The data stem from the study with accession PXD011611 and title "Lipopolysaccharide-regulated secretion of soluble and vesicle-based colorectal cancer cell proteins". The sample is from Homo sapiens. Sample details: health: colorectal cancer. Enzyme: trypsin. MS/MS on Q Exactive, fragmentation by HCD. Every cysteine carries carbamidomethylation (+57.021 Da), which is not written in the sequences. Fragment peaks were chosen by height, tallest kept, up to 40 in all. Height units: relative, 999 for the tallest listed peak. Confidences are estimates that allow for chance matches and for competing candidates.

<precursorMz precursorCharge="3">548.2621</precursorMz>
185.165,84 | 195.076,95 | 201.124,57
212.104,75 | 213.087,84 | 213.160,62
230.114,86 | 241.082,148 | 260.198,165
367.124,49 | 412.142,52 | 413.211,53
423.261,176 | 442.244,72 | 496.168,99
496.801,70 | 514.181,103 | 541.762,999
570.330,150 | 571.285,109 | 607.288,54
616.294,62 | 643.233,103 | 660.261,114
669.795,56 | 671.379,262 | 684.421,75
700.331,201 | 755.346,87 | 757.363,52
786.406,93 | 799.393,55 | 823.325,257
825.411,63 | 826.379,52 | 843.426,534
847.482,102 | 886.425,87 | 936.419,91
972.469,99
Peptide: LVGGPM(ox)DASVEEE(-h2o)GVR
Confidence: unlikely
Other candidates: LVGGPM(ox)DASVEE(-h2o)EGVR (unlikely)
Positional isomers that this scan does not fully resolve.
Observed mass: 1641.764 Da
Fragment matches, assuming the first:
y6: 700.331
b6: 571.285
y8: 886.425
a2: 185.165
y4: 442.244
b2: 213.160
y7: 799.393
b8: 757.363
b9-18: 826.379